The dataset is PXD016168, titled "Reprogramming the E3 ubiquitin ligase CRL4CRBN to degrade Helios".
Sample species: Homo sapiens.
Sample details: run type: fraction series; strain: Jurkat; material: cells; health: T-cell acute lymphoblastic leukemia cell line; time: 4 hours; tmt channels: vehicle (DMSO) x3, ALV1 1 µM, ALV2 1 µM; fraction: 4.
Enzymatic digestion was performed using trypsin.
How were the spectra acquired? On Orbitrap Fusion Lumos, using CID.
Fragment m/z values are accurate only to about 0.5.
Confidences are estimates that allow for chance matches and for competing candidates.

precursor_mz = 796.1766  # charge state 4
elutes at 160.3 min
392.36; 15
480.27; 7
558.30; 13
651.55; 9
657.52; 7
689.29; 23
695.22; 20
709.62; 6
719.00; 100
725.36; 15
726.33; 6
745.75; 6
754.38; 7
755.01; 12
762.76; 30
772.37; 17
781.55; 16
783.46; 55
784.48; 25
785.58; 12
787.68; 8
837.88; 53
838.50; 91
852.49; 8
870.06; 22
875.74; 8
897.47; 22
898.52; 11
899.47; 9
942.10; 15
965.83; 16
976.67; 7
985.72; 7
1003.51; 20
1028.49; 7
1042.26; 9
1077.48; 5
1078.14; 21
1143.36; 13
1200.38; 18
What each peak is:
m/z 392.36: y7 2+
m/z 558.30: y5
m/z 695.22: b16 3+
m/z 719.00: b17 3+
m/z 754.38: y14 2+
m/z 762.76: b18 3+
m/z 781.55: b11 2+
m/z 783.46: y7
m/z 784.48: y7 isotope
m/z 837.88: b12 2+
m/z 875.74: b21 3+
m/z 897.47: y8
m/z 898.52: y8 isotope
m/z 942.10: b23 3+
m/z 965.83: b24 3+
m/z 976.67: b15-H2O 2+
m/z 985.72: b15 2+
m/z 1003.51: b25 3+
m/z 1028.49: y9
m/z 1042.26: b16 2+
m/z 1077.48: b17 2+
m/z 1143.36: b18 2+
m/z 1200.38: b19 2+
Ranking:
1. (tmt)-C(cam)ITELEQHLHAIPPTLAMNPQAQALR [almost certain]
Intensity explained: 64%
Bond coverage: 11 of 25
Protein's organism: Homo sapiens
Neutral mass: 3180.677 Da
Order not fixed by the main ion series: C1-A11, P13-T15, P20-Q21, A22-Q23